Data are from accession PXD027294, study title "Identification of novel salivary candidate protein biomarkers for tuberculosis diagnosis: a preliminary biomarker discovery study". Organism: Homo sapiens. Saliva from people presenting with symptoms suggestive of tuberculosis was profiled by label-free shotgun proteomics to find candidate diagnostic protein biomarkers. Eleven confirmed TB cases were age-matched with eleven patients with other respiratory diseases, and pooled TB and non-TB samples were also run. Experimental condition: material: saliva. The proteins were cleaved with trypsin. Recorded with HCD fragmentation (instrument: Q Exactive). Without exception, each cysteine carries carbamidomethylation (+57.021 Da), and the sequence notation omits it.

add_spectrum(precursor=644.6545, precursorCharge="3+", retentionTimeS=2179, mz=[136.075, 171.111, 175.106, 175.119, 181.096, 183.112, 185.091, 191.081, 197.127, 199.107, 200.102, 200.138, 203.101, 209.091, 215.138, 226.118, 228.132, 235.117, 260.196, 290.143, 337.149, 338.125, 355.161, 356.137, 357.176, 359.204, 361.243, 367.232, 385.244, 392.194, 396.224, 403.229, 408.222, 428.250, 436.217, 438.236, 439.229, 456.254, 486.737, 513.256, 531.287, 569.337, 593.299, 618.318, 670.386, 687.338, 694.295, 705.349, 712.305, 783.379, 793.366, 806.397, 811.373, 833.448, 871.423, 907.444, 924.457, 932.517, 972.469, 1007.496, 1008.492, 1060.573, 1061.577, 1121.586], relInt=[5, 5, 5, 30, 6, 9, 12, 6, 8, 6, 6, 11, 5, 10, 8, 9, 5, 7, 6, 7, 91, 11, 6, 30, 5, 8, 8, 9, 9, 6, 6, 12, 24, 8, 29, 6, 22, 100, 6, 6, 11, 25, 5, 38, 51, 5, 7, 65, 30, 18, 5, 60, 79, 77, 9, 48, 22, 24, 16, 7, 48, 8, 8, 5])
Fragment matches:
mz,ion
175.119,y1
290.143,y2
403.229,y3
531.287,y4
618.318,y5
705.349,y6
806.397,y7
907.444,y8
1008.492,y9
356.137,b3
712.305,b7
811.373,b8
924.457,b9
513.256,b10^2
687.338,y6-H2O
338.125,b3-H2O
694.295,b7-H2O
793.366,b8-H2O
1007.496,b10-H2O
783.379,a8
171.111,int(PT-CO)
175.106,int(TT-CO)
181.096,int(PT-H2O)
185.091,int(TT-H2O)
197.127,int(IT-H2O)
199.107,int(PT)
203.101,int(TT)
215.138,int(IT)
235.117,int(HP)
357.176,int(QLD)
Suggested sequence: SMHPTTGVITTTSSQLDR, probability 99%
Modified residues: none; Molecular formula: C79H134N24O30S; Theoretical neutral mass: 1930.9418 Da; Bonds covered: 12 of 17; Protein match: Desmocollin-2 (DSC2, Q02487); Location: 296-313; Species: Homo sapiens; Measured neutral mass: 1930.942 Da; Cleavage: one end was not made by the enzyme; Residues the ladder does not order: S1-H3, P4-G7